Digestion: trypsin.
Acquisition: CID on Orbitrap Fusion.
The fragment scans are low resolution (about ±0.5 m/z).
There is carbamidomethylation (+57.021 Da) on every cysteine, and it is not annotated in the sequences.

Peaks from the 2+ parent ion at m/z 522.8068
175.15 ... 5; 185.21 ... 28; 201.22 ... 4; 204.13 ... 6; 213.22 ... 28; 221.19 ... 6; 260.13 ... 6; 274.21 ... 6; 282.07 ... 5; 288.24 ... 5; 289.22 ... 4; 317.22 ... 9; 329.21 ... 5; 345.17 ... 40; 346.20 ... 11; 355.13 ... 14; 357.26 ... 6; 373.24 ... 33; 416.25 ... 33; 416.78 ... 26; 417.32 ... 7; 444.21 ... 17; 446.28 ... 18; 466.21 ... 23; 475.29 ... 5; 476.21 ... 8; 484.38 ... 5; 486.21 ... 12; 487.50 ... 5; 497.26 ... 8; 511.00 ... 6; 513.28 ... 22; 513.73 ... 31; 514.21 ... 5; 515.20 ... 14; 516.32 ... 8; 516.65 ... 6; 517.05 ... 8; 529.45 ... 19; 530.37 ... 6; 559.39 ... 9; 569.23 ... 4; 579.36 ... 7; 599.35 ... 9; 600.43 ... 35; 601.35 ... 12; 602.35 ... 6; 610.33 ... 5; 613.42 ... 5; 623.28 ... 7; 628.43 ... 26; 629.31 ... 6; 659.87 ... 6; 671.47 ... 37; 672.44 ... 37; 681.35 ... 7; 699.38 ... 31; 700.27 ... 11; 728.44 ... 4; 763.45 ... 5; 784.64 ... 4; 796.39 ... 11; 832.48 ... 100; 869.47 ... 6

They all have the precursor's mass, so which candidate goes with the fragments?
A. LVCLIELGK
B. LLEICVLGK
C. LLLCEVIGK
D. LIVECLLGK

Best fit: A

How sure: very strong, 99%
Peak annotations: y2 = 204.13, y3 = 317.22, y4 = 446.28, y5 = 559.39, y6 = 672.44, y7 = 832.48, y7^2+ = 416.78, y8^2+ = 466.21, b2 = 213.22, b3 = 373.24, b4 = 486.21, b5 = 599.35, b6 = 728.44, b3-H2O = 355.13, a2 = 185.21, a3 = 345.17, precursor-H2O^2+ = 513.73